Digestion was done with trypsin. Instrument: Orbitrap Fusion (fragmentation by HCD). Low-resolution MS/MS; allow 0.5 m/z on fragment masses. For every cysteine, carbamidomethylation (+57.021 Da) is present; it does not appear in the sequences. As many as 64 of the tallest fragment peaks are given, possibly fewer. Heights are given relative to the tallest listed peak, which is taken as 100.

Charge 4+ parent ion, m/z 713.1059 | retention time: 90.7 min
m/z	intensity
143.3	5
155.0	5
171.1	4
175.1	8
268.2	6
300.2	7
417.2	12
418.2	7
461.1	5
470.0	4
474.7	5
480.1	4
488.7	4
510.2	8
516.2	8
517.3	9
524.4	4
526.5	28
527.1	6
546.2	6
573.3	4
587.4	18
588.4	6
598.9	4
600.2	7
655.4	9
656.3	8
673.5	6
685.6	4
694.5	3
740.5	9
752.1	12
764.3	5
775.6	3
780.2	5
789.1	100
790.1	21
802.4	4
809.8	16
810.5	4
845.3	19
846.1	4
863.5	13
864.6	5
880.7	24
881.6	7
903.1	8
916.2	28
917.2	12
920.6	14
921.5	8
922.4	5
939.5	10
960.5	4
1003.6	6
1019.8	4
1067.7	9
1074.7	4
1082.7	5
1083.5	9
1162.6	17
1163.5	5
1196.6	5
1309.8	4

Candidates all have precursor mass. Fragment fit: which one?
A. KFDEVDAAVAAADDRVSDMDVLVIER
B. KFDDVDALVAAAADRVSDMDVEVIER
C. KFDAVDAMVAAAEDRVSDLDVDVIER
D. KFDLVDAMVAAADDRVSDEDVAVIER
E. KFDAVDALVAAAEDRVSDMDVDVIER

D, KFDLVDAMVAAADDRVSDEDVAVIER.

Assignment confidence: almost certain
Fragment matches:
175.1: y1
417.2: y3
516.2: y4
587.4: y5
588.4: y5 iso1
694.5: y12²⁺
752.1: y13²⁺
789.1: b7
790.1: b7 iso1
809.8: b15²⁺ or y14²⁺
845.3: y15²⁺
880.7: y16²⁺
903.1: b17²⁺
916.2: y17²⁺
920.6: b8
921.5: b8 iso1
960.5: b18²⁺
1082.7: b20²⁺